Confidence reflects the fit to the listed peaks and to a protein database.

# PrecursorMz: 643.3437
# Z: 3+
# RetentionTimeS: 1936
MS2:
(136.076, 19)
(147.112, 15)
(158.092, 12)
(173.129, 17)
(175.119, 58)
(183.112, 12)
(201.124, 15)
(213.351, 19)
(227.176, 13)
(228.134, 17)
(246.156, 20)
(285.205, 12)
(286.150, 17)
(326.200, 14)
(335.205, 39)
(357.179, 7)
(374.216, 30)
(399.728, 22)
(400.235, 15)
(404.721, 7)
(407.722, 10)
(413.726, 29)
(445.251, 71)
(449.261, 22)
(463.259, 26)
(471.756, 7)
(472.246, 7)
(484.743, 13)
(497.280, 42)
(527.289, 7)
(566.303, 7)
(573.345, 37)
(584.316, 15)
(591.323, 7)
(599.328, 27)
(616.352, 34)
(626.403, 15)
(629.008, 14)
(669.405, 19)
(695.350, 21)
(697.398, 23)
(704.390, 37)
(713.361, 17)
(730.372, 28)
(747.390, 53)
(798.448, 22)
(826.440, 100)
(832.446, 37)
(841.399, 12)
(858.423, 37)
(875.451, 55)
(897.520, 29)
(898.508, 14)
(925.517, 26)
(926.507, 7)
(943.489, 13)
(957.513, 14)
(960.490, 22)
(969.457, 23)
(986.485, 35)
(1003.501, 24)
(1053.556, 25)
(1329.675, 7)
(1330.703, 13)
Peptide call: RKPDSIEVQQMK(carb)AQAR 90%
Modifications: carbamylation on K12; Chemical formula: C79H138N28O26S; Theoretical neutral mass: 1927.0058 Da; Error: +1.8 ppm; Matched intensity: 64%; Backbone bonds with an ion: 13 of 15; From protein: FERM domain-containing protein (DPMN_055454, A0A9D4CQT9); Species: Dreissena polymorpha; Neutral mass: 1927.009 Da; Order taken from the database: R1-K2, P3-D4
Fragment assignments: 175.119 = y1, 246.156 = y2, 374.216 = y3, 445.251 = y4, 616.352 = y5, 747.390 = y6, 875.451 = y7, 1003.501 = y8, 285.205 = b2, 497.280 = b4, 584.316 = b5, 697.398 = b6, 826.440 = b7, 413.726 = b7++, 925.517 = b8, 463.259 = b8++, 1053.556 = b9, 527.289 = b9++, 591.323 = b10++, 158.092 = y1-NH3, 599.328 = y5-NH3, 730.372 = y6-NH3, 858.423 = y7-NH3, 986.485 = y8-NH3, 566.303 = b5-H2O, 404.721 = b7-H2O++, 669.405 = a6, 798.448 = a7, 897.520 = a8, 173.129 = int SI-CO, 183.112 = int SI-H2O, 201.124 = int SI, 228.134 = int VQ, 357.179 = int EVQ

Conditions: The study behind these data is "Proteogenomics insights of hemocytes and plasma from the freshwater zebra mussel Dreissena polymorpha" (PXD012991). The sample was prepared from Dreissena polymorpha. Proteogenomic study of zebra mussel hemolymph combining RNA-seq-derived protein databases with shotgun proteomics to discover immune proteins in hemocytes and plasma. Four hemolymph-derived protein samples were analysed. The peptides result from digestion with trypsin. Analysis was carried out on Q Exactive.